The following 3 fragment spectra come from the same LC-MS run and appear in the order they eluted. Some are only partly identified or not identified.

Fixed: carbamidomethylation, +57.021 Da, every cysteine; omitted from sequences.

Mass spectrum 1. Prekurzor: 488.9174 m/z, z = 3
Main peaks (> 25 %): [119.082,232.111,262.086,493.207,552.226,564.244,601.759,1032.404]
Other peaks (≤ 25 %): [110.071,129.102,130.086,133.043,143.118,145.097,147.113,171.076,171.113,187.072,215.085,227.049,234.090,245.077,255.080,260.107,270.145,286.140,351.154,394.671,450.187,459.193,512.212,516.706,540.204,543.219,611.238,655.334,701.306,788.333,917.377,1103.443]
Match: none found

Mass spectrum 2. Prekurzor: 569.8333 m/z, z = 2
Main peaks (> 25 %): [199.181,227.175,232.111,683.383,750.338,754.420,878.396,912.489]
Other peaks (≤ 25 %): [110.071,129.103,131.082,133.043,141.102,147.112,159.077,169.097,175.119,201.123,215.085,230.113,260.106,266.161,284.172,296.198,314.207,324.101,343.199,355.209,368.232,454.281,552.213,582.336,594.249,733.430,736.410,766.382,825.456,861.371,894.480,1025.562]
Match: unassigned

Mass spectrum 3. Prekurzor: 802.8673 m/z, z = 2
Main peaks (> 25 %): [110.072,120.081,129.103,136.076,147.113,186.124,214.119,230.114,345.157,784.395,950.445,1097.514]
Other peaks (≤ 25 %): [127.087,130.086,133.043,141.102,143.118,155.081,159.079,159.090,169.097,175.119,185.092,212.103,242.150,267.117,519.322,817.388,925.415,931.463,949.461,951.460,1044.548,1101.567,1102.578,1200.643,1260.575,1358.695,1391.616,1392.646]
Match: VNMCAAFCYEVLK (toss-up)
Assignments:
- 147.113: y1 +K
- 1260.575: y10
- 1391.616: y11 +M
- 214.119: b2 +VN
- 345.157: b3 +M
- 129.103: y1-H2O
- 130.086: y1-NH3
- 186.124: a2
- 120.081: imm(F)
- 133.043: imm(C(cam))
- 136.076: imm(Y)

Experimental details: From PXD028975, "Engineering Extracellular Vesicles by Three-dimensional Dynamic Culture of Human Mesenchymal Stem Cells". Organism(s): Homo sapiens. Conditions of this sample: strain: primary bone marrow mesenchymal stem cells; material: extracellular vesicles from conditioned medium; treatment: 3D dynamic aggregate culture; medium: alpha-MEM with 10% EV-depleted fetal bovine serum; extract: PEG precipitation, S-trap digest, high pH reversed-phase fractionation. Enzymatic digestion was performed using trypsin. Instrument used: Q Exactive HF.